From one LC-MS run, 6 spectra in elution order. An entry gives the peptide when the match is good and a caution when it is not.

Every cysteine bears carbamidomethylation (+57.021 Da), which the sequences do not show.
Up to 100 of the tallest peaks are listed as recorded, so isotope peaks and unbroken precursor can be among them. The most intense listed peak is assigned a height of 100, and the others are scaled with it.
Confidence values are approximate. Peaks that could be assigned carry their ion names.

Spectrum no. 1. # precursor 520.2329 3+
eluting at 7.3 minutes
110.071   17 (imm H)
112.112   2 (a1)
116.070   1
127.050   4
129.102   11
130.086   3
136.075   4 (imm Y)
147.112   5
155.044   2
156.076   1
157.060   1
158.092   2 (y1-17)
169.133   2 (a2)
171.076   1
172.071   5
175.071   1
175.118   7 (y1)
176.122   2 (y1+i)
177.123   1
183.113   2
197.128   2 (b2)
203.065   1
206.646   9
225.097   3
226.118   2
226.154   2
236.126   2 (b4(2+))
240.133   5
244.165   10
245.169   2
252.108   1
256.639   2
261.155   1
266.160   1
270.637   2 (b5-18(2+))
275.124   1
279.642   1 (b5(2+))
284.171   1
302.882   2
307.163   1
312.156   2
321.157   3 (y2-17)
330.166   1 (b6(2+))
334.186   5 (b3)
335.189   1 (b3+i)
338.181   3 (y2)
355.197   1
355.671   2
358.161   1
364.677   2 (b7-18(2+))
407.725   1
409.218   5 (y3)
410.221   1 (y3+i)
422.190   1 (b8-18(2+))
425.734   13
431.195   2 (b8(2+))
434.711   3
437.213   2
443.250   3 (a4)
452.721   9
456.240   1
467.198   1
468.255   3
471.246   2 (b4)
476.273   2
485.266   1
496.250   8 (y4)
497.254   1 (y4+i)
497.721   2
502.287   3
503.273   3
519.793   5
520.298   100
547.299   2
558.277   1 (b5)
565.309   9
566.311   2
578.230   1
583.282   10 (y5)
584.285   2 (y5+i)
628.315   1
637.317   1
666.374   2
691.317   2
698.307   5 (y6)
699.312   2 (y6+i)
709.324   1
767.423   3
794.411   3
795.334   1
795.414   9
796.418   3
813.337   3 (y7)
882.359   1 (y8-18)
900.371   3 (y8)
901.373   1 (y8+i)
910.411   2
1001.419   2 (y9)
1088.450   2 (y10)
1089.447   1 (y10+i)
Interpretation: [Delta:H(2)C(2)]-IGHHSTSDDSSAYR (probable, 85%)
Modified residues: an acetaldehyde adduct on the N-terminus; Backbone bonds with an ion: 12 of 13; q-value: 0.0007; Protein's organism: Mus musculus; Precursor neutral mass: 1557.677 Da

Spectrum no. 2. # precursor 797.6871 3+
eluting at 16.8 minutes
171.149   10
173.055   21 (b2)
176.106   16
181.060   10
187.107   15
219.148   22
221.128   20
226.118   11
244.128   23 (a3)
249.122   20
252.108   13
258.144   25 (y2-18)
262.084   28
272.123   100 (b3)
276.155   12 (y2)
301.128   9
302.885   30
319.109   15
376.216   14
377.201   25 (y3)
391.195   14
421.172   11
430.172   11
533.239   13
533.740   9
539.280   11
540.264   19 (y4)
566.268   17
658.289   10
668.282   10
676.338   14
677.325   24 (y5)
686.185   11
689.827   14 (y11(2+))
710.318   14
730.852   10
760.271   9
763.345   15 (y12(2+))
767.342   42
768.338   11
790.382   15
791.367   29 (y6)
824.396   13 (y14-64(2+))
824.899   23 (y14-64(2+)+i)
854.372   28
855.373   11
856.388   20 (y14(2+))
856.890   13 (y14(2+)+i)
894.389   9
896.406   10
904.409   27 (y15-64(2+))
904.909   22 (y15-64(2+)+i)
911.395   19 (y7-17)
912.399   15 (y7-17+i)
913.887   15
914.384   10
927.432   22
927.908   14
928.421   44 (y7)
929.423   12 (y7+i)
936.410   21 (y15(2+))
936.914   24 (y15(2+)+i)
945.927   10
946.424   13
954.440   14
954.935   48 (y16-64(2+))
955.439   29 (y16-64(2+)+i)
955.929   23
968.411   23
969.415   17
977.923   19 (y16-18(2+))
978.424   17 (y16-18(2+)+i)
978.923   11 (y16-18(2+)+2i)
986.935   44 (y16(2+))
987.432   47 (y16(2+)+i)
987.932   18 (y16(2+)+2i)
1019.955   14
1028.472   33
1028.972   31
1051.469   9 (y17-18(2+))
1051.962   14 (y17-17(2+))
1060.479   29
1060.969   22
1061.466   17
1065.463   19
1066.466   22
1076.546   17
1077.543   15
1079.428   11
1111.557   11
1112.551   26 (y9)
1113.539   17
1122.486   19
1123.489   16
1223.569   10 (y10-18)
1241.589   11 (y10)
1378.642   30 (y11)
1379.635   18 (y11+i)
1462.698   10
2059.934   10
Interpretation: GDVFTCSVM[Oxidation]HEALHNHYTQ[Deamidated]K (favoured, 65%); or GDVFTCSVM[Oxidation]HEALHN[Deamidated]HYTQK (outside chance, 25%)
Precursor neutral mass: 2390.039 Da

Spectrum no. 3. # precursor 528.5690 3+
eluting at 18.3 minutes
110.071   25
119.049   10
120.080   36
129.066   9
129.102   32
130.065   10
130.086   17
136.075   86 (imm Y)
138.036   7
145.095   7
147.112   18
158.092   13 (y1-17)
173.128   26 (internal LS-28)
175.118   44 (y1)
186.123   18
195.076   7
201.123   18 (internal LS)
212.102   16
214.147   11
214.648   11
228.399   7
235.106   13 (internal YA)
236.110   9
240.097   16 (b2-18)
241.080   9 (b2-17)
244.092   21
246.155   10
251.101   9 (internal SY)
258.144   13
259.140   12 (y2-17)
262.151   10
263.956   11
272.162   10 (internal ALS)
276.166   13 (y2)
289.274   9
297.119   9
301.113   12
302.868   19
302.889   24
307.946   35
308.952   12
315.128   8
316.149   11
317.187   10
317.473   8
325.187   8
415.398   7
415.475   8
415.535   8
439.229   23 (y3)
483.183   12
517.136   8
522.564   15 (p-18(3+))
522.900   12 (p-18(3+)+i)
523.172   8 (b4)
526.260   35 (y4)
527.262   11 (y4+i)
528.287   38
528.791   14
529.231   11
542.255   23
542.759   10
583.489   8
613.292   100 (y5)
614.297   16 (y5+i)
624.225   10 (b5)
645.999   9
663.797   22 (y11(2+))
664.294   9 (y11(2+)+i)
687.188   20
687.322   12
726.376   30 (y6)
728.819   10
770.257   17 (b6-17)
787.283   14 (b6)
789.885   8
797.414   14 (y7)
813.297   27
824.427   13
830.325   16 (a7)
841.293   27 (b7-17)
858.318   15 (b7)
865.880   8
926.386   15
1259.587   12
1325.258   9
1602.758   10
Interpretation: QEQDTYALSSYTR + a sodium ion in place of a proton (+21.982 Da) (site open) (probable, 90%)
Protein's organism: Mus musculus; Precursor neutral mass: 1582.685 Da

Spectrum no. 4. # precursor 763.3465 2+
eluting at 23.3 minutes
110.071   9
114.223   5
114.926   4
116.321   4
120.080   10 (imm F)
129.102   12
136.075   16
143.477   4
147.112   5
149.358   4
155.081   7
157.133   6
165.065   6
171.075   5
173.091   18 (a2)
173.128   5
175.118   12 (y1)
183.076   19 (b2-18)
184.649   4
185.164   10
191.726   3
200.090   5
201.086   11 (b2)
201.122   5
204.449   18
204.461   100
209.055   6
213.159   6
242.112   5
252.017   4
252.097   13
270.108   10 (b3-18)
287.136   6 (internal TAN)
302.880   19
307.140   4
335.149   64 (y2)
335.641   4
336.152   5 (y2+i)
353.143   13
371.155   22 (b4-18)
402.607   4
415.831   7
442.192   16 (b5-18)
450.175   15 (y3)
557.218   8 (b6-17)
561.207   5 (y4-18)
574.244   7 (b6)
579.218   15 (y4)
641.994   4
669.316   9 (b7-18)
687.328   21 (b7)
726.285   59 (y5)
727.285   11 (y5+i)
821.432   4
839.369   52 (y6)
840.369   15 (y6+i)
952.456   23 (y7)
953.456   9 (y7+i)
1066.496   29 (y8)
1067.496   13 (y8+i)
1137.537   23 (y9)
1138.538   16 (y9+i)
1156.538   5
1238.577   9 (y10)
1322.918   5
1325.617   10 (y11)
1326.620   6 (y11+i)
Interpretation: [Acetyl]-ASSTANLIFEDCR (probable, 85%)
Modified residues: acetylation on the N-terminus; Backbone bonds with an ion: 11 of 12; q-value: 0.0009; Protein's organism: Mus musculus; Precursor neutral mass: 1524.678 Da

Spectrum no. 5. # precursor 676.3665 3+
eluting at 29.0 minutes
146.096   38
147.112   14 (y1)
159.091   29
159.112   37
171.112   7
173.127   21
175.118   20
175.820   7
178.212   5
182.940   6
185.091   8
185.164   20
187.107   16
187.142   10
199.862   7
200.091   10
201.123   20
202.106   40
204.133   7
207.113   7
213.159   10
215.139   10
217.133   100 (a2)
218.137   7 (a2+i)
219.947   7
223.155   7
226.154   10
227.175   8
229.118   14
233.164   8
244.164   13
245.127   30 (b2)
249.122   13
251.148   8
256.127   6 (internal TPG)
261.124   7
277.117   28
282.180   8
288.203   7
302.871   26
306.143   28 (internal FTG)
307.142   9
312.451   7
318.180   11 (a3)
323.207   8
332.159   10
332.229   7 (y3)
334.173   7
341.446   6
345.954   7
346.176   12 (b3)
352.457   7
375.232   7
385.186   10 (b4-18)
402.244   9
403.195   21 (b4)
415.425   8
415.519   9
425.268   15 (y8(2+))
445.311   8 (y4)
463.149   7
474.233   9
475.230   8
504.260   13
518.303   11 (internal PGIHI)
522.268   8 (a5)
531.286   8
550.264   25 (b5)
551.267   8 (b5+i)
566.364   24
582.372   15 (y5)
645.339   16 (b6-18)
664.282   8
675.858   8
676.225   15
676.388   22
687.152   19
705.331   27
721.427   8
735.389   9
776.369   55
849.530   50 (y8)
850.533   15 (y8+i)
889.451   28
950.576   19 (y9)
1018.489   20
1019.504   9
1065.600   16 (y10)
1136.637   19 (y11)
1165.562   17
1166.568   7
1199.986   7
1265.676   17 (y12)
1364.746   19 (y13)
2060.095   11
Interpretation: [Delta:H(2)C(2)]-AFTGFIVEADTPGIHIGKK (probable, 85%)
Modified residues: an acetaldehyde adduct on the N-terminus; Backbone bonds with an ion: 14 of 18; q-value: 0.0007; Protein's organism: Mus musculus; Precursor neutral mass: 2026.078 Da

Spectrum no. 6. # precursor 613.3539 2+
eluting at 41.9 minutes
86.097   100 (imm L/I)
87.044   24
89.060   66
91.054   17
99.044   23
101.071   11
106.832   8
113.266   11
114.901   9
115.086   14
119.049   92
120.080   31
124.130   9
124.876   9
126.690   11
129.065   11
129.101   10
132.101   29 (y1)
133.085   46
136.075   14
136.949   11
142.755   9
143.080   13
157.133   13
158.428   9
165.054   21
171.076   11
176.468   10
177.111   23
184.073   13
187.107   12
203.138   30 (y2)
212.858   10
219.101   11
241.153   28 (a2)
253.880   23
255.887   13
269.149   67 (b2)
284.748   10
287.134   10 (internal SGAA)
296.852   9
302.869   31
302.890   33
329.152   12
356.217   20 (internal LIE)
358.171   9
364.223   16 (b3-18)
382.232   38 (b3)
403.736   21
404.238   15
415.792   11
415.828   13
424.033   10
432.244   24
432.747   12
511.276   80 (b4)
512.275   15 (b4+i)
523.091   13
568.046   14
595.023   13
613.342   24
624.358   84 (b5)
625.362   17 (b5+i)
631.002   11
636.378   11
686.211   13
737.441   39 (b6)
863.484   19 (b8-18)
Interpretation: [Delta:H(2)C(2)]-ELIEIISGAAAL (probable, 90%)
Modified residues: an acetaldehyde adduct on the N-terminus; Backbone bonds with an ion: 7 of 11; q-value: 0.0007; Precursor neutral mass: 1224.693 Da

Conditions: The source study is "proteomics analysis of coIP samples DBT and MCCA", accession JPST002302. Organism: Mus musculus. Peptides were produced with trypsin as the protease. Recorded with HCD fragmentation (instrument: Q Exactive).